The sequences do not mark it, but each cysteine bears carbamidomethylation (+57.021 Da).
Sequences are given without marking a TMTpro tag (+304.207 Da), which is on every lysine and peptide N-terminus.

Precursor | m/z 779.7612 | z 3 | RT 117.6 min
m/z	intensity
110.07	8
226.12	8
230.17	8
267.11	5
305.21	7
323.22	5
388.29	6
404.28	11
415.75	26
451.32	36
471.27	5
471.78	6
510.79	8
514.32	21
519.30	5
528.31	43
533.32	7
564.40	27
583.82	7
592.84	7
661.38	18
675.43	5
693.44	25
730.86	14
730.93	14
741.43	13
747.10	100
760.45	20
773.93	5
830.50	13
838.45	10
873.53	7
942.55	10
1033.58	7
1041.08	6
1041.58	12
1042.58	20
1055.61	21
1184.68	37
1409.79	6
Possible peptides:
#1 VEQVLS[Phospho]LEPQHELK: 99%
Modifications: phosphorylation on S6
Calculated mass: 2336.2638 Da
Explained intensity: 70%
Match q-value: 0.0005
Interpreted peaks: 747.10 (precursor-H3PO4+++), 528.31 (y6++), 451.32 (y1), 564.40 (y2), 415.75 (y4++), 693.44 (y3), 1055.61 (y6), 760.45 (b4), 661.38 (b3), 830.50 (y4), 404.28 (b1), 838.45 (b12-H3PO4++), 942.55 (b6-H3PO4), 110.07 (H immonium), 226.12 (internal-PQ), 533.32 (b2), 873.53 (b5), 305.21 (intact tag), 583.82 (y7-H2O++), 1409.79 (b10-H3PO4), 471.27 (y5-NH3++), 267.11 (internal-HE), 519.30 (y6-H2O++), 773.93 (b11-H3PO4++), 675.43 (y3-H2O)

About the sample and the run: The digesting enzyme was trypsin. How were the ions fragmented? By HCD.